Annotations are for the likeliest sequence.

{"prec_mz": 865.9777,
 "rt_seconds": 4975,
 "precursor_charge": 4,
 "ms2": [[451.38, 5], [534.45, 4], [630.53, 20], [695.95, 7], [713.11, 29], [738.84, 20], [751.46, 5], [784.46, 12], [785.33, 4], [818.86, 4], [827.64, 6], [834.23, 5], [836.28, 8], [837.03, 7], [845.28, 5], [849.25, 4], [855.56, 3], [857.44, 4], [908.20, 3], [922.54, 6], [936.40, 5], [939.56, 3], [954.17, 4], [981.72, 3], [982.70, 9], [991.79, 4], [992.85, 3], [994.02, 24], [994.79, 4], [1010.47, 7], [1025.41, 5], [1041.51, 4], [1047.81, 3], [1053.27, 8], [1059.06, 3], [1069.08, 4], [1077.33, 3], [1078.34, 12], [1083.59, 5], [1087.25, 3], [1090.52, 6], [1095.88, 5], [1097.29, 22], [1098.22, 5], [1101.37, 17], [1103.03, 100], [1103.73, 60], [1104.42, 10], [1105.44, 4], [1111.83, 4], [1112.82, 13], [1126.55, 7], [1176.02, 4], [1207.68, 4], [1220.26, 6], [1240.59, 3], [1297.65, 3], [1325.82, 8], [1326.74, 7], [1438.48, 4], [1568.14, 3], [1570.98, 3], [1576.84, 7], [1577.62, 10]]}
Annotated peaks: 630.53: y8(2+), 738.84: y10(2+), 713.11: y13(3+), 784.46: y15(3+), 982.70: b6, 1325.82: b9, 994.02: b12(2+), 1101.37: b14(2+), 1326.74: b9 13C
Matches:
#1 (+304.21)-QTYGDIEVDLK(+304.21)DTDK(+304.21)SSTYTLR (confidence 99%)
Chemical formula: C133[13C]21H249N31[15N]6O51
Calculated monoisotopic mass: 3459.8555 Da
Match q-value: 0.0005
Protein match: Receptor-type tyrosine-protein phosphatase C (PTPRC, P08575)
Protein positions: 1081-1102
Protein's organism: Homo sapiens
Residues the ladder does not order: Q1-I6, V8-D9, L10-D12, T13-D14, K15-R22

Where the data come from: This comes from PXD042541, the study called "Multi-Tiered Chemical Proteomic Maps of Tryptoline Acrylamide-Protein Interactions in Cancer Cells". The material is from Homo sapiens. The sample: strain: Ramos; material: cells. The enzyme used for digestion was trypsin. These are CID spectra. Fragment m/z values are accurate only to about 0.5.